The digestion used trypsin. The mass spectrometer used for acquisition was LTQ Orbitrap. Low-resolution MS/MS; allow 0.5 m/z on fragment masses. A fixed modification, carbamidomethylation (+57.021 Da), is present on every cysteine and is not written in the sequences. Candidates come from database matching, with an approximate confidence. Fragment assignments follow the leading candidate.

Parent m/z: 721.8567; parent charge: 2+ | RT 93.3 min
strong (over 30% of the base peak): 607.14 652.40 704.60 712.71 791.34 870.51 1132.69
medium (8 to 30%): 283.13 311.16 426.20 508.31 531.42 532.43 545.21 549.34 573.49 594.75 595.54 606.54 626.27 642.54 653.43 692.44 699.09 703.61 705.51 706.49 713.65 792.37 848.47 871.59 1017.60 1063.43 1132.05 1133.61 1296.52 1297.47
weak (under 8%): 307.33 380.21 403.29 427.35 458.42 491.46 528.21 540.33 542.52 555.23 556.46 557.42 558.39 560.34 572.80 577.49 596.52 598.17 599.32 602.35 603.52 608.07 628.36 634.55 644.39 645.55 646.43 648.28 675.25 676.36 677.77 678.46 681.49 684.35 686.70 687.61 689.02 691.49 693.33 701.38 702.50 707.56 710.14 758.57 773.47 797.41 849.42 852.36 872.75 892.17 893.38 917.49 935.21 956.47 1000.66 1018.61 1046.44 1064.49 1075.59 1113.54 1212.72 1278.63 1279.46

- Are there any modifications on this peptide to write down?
  Yes, it carries a heavy SILAC label on K12.

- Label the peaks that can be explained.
  y3 = 380.21 | y4 = 508.31 | y5 = 595.54 | y6 = 652.40 | y8 = 870.51 | y9 = 1017.60 | y10 = 1132.69 | b2 = 311.16 | b3 = 426.20 | b6 = 791.34 | b7 = 848.47 | b9 = 1063.43 | y9-17 = 1000.66 | y11-17 = 1278.63 | b4-18 = 555.23 | b8-18 = 917.49 | b9-17 = 1046.44 | a2 = 283.13 | a4 = 545.21 | a5 = 692.44 | parent-18(2+) = 712.71 | b3+i = 427.35 | y5+i = 596.52 | y6+i = 653.43 | b6+i = 792.37 | b7+i = 849.42 | y8+i = 871.59 | y9+i = 1018.61 | b9+i = 1064.49 | y10+i = 1133.61 | y11-17+i = 1279.46

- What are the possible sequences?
  FYDFFAGSQNLK[Label:13C(6)]
Confidence in the match: very high, 99%

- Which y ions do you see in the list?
  y3, y4, y5, y6, y8, y9 and y10.

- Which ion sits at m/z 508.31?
  It is y4 at m/z 508.31: the last 4 residues (QNLK), charge 1+.

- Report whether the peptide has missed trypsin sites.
  None were missed.

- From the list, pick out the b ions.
  b2, b3, b6, b7 and b9.